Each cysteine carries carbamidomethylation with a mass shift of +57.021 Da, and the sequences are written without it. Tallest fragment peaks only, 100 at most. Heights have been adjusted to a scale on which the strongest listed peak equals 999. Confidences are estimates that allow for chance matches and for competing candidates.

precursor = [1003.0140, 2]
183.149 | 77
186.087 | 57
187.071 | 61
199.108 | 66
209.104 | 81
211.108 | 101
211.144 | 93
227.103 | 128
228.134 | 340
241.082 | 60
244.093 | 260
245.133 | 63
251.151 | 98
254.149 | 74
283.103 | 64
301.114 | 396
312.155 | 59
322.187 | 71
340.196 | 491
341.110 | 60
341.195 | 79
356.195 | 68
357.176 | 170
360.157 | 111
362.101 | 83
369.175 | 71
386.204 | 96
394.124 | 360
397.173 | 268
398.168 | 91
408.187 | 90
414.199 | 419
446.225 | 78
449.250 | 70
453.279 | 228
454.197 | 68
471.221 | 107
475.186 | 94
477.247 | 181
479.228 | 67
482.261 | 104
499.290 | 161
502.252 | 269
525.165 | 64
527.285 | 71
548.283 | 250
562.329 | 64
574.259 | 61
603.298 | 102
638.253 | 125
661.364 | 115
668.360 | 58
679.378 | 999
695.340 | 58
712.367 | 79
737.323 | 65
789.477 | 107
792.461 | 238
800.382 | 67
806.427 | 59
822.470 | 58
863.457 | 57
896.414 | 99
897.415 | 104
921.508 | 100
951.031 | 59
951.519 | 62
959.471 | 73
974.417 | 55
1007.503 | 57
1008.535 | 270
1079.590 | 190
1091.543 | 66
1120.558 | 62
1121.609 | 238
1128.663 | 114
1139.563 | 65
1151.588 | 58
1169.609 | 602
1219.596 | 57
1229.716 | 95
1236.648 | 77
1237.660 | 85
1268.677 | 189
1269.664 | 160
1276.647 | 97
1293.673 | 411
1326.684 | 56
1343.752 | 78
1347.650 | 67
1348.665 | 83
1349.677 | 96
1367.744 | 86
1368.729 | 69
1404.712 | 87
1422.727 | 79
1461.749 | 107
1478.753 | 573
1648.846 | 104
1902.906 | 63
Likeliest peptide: INEGIGQGDLSELPELHAL
ID confidence: confident, 99%
Competing matches: nothing close
Molecular formula: C87H141N23O31 | Theoretical neutral mass: 2004.0164 Da | Precursor mass error: -1.5 ppm | Intensity explained: 57% | Cleavages seen: 13 of 18 | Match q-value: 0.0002 | Source protein: Peroxisomal acyl-coenzyme A oxidase 1 (ACOX1, Q15067) | Taxon: Homo sapiens | Precursor neutral mass: 2004.013 Da | Specificity: one end was not made by the enzyme | Order not fixed by the main ion series: I1-N2, G6-Q7, P14-E15, H17-L19
Fragment matches: y6 (679.378), y14 (1478.753), y3 (340.196), b4 (414.199), y12 (1293.673), int. NEG (301.114), b2 (228.134), y9 (1008.535), b4-NH3 (397.173), int. NE (244.093), int. PELHA (548.283), y7 (792.461), y10 (1121.609), y4 (453.279), int. PELH (477.247), b3 (357.176), a5 (499.290), int. PE (227.103), y6-H2O (661.364), y14-NH3 (1461.749), y16 (1648.846), b2-NH3 (211.108), y8 (921.508), int. LH (251.151), a4 (386.204), int. LP (211.144), y13-NH3 (1404.712), y11 isotope (1237.660), int. HA (209.104), b7 (712.367), y11 (1236.648), int. LP-CO (183.149), b5 (527.285), y3-H2O (322.187), int. GIGQ (356.195), int. PE-CO (199.108), int. NEG-H2O (283.103), int. EG (187.071), b7-NH3 (695.340), int. GQ (186.087)

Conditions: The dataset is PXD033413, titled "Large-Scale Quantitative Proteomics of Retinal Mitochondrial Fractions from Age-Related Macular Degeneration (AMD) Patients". The sample is from Homo sapiens. Conditions of this sample: material: retinal pigment epithelium, organelle-enriched fraction; clinical group: early AMD (Minnesota Grading System stage 2). Protease used: trypsin. MS/MS acquired on Orbitrap Fusion Lumos.